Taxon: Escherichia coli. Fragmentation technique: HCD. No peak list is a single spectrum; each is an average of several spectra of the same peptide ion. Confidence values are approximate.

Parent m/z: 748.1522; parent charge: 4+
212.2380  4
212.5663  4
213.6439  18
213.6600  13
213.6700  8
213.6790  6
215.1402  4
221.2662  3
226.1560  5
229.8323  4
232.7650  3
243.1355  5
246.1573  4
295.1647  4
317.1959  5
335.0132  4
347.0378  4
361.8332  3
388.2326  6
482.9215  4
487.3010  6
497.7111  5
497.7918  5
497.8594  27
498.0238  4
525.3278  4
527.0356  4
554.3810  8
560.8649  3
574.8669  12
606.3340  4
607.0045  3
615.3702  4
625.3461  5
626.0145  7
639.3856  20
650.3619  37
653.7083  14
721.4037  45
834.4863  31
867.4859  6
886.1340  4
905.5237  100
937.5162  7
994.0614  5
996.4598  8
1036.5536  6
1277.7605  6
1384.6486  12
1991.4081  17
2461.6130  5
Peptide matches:
1. RGVLKPGVELVEPTSGNT[+79.9663]GIALAYVAAAR (0.80)
2. RGVLKPGVELVEPTS[+79.9663]GNTGIALAYVAAAR (0.10)
3. RGVLKPGVELVEPT[+79.9663]SGNTGIALAYVAAAR (0.05)
Too few site-determining ions to place the modification firmly.
Protein: Cysteine synthase A (cysK, P0ABK5)
Peak assignments (first sequence): 213.64 = b4++ | 215.14 = internal EL-CO | 226.16 = internal KP | 243.14 = internal EL | 246.16 = y2 | 317.20 = y3 | 388.23 = y4 | 487.30 = y5 | 525.33 = b10++ | 554.38 = b5 | 574.87 = b11++ | 639.39 = b12++ | 650.36 = y6 | 721.40 = y7 | 834.49 = y8 | 867.49 = b17++ | 905.52 = y9 | 937.52 = b19-H3PO4++ | 994.06 = b20-H3PO4++ | 1277.76 = b12